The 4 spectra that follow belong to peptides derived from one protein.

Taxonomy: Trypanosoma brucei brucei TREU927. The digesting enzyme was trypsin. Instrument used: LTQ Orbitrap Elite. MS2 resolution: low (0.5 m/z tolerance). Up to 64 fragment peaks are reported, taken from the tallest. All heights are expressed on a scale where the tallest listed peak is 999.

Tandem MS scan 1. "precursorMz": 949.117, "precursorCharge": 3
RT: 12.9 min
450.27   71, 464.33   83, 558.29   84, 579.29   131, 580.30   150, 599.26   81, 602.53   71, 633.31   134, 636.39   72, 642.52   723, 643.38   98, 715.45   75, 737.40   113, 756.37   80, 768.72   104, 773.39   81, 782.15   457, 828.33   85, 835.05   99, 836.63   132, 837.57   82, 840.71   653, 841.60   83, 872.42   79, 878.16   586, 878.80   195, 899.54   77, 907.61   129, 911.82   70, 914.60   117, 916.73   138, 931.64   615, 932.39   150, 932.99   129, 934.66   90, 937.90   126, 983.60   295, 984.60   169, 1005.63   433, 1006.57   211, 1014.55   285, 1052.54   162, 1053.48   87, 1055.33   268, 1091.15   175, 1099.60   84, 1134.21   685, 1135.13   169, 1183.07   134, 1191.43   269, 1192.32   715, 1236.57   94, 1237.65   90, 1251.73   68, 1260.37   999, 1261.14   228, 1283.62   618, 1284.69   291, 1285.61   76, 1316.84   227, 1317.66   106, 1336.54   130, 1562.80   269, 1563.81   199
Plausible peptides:
#1 NVIHDSAVFPTEHDPATPTTHEHHR: almost certain, 99%
Annotated peaks:
464.33 b4
558.29 y9²⁺
579.29 b5
642.52 y11²⁺
715.45 y5
737.40 b7
756.37 y20³⁺
768.72 y13²⁺
782.15 b14²⁺
836.63 b8
837.57 b8 M+1
840.71 y22³⁺
878.16 y23³⁺
899.54 y7-H2O
907.61 b17-H2O²⁺
916.73 b17²⁺
931.64 y16²⁺
983.60 b9
984.60 b9 M+1
1005.63 y17²⁺
1014.55 y8
1055.33 y18²⁺
1134.21 y20²⁺
1191.43 y21²⁺
1260.37 y22²⁺
1283.62 y11
1284.69 y11 M+1
1316.84 y23²⁺
1336.54 b24²⁺
1562.80 b14
1563.81 b14 M+1

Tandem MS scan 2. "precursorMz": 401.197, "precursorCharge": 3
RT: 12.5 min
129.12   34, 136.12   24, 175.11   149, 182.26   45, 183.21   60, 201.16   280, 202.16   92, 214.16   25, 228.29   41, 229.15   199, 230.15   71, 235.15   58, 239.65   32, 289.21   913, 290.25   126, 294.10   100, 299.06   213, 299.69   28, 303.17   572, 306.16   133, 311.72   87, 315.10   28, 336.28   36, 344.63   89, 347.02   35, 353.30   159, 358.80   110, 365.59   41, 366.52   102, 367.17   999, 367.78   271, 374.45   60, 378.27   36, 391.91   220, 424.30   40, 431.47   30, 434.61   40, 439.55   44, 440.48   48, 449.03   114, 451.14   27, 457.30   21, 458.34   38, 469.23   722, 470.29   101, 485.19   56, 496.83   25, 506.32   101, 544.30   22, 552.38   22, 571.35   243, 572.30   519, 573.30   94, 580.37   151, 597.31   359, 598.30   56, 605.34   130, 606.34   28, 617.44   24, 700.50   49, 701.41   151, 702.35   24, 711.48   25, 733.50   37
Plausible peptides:
#1 GREYVQYMR: almost certain, 99%
Annotated peaks:
136.12 imm. Y
175.11 y1
214.16 b2
299.06 y4²⁺
303.17 b5²⁺
306.16 y2
367.17 b6²⁺
449.03 b7²⁺
469.23 y3
470.29 y3 M+1
506.32 b4
597.31 y4
598.30 y4 M+1
605.34 b5
606.34 b5 M+1
733.50 b6

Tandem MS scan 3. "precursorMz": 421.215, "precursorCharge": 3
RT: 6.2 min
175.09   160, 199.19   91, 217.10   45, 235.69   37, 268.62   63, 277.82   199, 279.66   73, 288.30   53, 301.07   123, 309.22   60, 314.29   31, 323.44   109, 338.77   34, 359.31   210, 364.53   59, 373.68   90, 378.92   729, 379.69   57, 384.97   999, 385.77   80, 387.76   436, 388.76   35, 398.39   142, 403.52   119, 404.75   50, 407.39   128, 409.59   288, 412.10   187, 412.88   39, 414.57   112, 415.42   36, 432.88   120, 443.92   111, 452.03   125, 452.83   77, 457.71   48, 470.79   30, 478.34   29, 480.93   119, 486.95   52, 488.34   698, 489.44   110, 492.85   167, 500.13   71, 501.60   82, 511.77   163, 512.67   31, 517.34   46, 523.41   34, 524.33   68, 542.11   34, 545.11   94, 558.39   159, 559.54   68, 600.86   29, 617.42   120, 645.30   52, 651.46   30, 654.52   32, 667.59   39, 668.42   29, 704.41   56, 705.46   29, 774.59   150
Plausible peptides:
#1 RLQC[+57.0215]SEEALR: almost certain, 99%
Annotated peaks:
175.09 y1
288.30 y2
309.22 y5²⁺
323.44 b5²⁺
359.31 y3
378.92 b6-H2O²⁺
387.76 b6²⁺
398.39 b3
432.88 y7²⁺
488.34 y4
489.44 y4 M+1
558.39 b4
559.54 b4 M+1
617.42 y5
704.41 y6
705.46 y6 M+1
774.59 b6

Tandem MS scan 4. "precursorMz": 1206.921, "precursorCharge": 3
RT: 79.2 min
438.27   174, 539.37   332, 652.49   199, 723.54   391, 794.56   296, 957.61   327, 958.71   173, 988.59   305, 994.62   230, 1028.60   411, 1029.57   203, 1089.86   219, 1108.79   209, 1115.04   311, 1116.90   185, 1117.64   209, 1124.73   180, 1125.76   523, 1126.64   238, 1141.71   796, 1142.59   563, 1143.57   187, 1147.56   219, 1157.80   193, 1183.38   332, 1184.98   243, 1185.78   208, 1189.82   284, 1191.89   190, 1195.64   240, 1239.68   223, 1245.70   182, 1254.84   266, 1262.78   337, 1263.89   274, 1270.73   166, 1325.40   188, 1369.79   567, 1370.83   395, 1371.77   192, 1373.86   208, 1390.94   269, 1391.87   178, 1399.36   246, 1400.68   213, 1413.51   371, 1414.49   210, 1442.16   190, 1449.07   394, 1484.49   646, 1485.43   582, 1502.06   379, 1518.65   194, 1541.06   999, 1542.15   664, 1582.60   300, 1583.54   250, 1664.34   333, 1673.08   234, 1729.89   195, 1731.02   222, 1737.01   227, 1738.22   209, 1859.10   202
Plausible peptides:
#1 IRTWEEAAAILDC[+57.0215]TVEELQQC[+57.0215]NGHAALTYQK: almost certain, 99%
Annotated peaks:
438.27 y3
539.37 y4
652.49 y5
723.54 y6
794.56 y7
957.61 b8
958.71 b8 M+1
988.59 y9
994.62 b17²⁺
1028.60 b9
1029.57 b9 M+1
1115.04 b19²⁺
1124.73 b10-NH3
1125.76 y19²⁺
1141.71 b10
1142.59 b10 M+1
1183.38 y20²⁺
1239.68 y21²⁺
1245.70 y11-NH3
1254.84 b11
1262.78 y11
1263.89 y11 M+1
1369.79 b12
1370.83 b12 M+1
1413.51 b24²⁺
1449.07 b25²⁺
1484.49 b26²⁺
1541.06 b27²⁺
1582.60 b28-H2O²⁺
1673.08 b29²⁺
1729.89 b15
1731.02 b15 M+1
1737.01 b30²⁺
1859.10 b16

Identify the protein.
LysM domain-containing protein (Tb05.45E22.300, Q57Z45).

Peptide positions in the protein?
GREYVQYMR (111-119), NVIHDSAVFPTEHDPATPTTHEHHR (438-462), IRTWEEAAAILDCTVEELQQCNGHAALTYQK (552-582), RLQCSEEALR (630-639).

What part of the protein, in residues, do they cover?
Together they cover 75 out of 817 residues (9%).